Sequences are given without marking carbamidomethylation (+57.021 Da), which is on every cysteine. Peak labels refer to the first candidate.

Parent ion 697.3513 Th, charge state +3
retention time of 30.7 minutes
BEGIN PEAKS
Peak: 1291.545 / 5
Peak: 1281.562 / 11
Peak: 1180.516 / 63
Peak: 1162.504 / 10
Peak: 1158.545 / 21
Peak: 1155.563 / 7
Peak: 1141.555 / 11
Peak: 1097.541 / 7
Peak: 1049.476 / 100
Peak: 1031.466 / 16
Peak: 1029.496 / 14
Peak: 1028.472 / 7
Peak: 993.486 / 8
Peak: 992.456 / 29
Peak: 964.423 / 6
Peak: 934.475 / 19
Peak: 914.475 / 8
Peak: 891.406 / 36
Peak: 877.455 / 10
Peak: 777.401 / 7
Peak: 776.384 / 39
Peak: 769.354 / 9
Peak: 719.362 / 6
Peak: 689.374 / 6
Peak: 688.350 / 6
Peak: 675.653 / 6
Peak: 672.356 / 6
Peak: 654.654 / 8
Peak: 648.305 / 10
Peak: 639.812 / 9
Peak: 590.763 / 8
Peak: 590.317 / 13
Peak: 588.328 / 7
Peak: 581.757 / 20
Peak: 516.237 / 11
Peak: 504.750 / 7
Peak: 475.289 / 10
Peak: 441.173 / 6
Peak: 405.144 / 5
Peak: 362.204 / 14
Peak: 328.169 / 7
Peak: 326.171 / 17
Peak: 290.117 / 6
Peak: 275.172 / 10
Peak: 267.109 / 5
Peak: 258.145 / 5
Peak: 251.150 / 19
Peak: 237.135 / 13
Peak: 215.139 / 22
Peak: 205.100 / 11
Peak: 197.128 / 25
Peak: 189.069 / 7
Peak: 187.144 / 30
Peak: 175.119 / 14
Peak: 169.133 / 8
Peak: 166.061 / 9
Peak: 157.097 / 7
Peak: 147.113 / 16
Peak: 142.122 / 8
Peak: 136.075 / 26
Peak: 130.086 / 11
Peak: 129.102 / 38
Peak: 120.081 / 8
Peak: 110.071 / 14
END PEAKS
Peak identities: 175.12 -> y1, 588.33 -> y4, 689.37 -> y5, 877.46 -> y7, 934.48 -> y8, 1097.54 -> y9, 769.35 -> y14^2, 197.13 -> b2, 326.17 -> b3, 169.13 -> a2, 110.07 -> immonium H, 136.08 -> immonium Y
Top candidate: [Delta:H(2)C(2)]-LGEVKPGNGDYGTSTYHIR
Confidence: 80%
Also possible: none of these 20%
Observed mass: 2089.032 Da

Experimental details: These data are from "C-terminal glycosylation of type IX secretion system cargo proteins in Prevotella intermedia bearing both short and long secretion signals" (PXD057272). Biological source: Prevotella intermedia ATCC 25611 = DSM 20706. Sample details: strain: ATCC 25611; medium: brain-heart infusion and tryptic soy broth with hemin, vitamin K and cysteine; time: 24 h growth. The proteins were cleaved with trypsin. Mass spectrometer used: Orbitrap Fusion Lumos.